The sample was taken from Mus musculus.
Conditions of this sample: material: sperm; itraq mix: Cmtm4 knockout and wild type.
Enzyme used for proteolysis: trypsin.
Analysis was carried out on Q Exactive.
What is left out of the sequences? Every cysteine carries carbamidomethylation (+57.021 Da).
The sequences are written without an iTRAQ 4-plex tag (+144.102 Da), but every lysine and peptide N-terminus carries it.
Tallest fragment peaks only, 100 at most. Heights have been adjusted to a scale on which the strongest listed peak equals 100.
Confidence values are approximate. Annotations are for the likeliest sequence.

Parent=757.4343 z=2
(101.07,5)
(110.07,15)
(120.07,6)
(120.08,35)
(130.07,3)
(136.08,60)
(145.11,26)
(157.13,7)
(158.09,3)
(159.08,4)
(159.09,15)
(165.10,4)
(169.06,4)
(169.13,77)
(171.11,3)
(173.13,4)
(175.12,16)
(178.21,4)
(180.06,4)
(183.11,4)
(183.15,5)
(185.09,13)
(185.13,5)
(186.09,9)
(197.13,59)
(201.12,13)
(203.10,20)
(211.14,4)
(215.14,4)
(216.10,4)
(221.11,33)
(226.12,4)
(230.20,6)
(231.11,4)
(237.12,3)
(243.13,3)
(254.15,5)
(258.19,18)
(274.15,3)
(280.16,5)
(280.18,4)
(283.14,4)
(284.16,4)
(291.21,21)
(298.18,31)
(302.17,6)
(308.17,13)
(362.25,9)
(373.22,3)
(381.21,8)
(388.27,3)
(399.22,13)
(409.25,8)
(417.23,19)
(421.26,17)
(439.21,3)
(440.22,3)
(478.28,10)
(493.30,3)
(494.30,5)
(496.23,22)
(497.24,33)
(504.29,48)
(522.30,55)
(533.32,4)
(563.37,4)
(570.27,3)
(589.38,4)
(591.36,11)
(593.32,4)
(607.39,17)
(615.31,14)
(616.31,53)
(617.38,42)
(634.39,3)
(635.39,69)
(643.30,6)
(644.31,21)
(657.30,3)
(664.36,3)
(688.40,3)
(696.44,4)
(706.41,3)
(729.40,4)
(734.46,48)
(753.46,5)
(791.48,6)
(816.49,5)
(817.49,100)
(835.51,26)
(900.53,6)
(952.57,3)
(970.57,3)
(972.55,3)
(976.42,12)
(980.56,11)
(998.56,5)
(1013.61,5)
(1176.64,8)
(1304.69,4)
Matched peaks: 120.07 [y1]; 221.11 [y2]; 417.23 [y4]; 258.19 [b1]; 421.26 [b2]; 522.30 [b3]; 635.39 [b4]; 734.46 [b5]; 835.51 [b6]; 998.56 [b7]; 203.10 [y2-18]; 302.17 [y3-18]; 399.22 [y4-18]; 504.29 [b3-18]; 617.38 [b4-18]; 817.49 [b6-18]; 980.56 [b7-18]; 230.20 [a1]; 494.30 [a3]; 607.39 [a4]; 970.57 [a7]; 169.13 [internal VP-28]; 173.13 [internal VT-28]; 183.11 [internal VT-18]; 197.13 [internal VP]; 201.12 [internal VT]; 215.14 [internal TL]; 280.16 [internal PVT-18]; 298.18 [internal PVT]; 136.08 [Y immonium]; 145.11 [cleaved tag]
Top hit: LYTLVTYVPVTT (99%)
Mods: only the fixed ones | Calculated mass: 1512.8561 Da | Intensity explained: 61% | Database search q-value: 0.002 | Source protein: Large ribosomal subunit protein eL31 (Rpl31, P62900) | Measured neutral mass: 1512.854 Da | Order not shown by the fragments: P9-V10